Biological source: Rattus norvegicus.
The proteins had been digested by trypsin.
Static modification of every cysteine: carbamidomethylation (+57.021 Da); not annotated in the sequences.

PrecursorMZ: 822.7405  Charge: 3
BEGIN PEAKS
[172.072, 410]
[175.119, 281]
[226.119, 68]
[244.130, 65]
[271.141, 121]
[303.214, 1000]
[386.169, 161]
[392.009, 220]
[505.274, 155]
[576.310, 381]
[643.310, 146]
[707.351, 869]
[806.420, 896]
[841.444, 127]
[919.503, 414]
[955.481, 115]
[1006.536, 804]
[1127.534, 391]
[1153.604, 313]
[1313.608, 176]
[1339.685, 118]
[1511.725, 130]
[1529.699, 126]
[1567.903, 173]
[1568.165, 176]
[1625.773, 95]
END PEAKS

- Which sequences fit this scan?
  GNVDVDKLNGDWFSIVMASDKR
Assignment confidence: confident, 99%
Also possible: none found

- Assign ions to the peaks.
  172.072 (b2+) | 175.119 (y1+) | 244.130 (internal DK) | 271.141 (b3+) | 303.214 (y2+) | 386.169 (b4+) | 505.274 (y4+) | 576.310 (y5+) | 707.351 (y6+) | 806.420 (y7+) | 841.444 (b8+) | 919.503 (y8+) | 955.481 (b9+) | 1006.536 (y9+) | 1127.534 (b11+) | 1153.604 (y10+) | 1313.608 (b12+) | 1339.685 (y11+) | 1511.725 (y13+) | 1529.699 (b14-H2O+) | 1625.773 (y14+)

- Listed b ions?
  b2, b3, b4, b8, b9, b11 and b12.